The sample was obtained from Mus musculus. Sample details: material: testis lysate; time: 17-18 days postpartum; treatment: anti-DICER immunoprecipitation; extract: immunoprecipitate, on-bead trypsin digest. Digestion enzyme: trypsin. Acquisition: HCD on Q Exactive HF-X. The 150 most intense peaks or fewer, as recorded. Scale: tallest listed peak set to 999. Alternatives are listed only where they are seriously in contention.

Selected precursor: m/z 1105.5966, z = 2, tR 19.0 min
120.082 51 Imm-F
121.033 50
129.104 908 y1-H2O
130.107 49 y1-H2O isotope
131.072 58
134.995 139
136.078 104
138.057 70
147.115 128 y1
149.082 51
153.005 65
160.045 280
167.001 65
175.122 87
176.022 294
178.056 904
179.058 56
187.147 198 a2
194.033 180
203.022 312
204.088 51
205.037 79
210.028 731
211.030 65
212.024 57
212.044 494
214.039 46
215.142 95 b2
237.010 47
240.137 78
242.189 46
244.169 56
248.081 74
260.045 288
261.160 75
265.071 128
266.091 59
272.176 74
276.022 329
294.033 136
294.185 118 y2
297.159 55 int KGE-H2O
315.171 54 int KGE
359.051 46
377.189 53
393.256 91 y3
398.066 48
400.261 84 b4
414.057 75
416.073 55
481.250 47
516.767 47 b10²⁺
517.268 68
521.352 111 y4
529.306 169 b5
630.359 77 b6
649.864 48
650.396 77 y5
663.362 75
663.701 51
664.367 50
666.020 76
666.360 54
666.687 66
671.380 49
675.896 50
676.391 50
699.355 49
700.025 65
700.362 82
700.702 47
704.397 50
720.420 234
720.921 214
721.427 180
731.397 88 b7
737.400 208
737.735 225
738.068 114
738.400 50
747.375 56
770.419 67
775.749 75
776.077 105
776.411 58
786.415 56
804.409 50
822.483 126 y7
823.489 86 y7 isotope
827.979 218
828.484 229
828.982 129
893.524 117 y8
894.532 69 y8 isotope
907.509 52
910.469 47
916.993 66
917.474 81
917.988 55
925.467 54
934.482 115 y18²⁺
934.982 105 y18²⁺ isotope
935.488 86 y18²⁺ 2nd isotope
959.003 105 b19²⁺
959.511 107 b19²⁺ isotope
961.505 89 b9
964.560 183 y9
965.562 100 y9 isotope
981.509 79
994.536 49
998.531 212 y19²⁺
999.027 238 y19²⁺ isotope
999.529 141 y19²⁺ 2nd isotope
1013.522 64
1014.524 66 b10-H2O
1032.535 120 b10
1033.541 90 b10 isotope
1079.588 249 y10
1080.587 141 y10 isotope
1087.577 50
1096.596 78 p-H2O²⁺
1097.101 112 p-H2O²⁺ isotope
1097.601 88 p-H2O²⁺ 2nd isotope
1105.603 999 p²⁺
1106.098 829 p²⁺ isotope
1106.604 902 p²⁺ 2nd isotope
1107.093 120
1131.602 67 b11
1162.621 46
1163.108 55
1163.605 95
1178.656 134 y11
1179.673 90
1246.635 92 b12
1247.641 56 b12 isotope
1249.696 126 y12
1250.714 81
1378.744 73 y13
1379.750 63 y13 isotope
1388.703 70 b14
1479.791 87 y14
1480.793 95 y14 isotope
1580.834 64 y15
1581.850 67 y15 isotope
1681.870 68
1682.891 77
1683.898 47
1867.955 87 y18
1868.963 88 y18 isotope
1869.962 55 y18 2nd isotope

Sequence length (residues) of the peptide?
Its length is 21 residues.

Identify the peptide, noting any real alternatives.
TLKGETTTEAVDAATAEKVFK, 90%

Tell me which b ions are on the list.
b2, b4, b5, b6, b7, b9, b10, b11, b12, b14 and b19.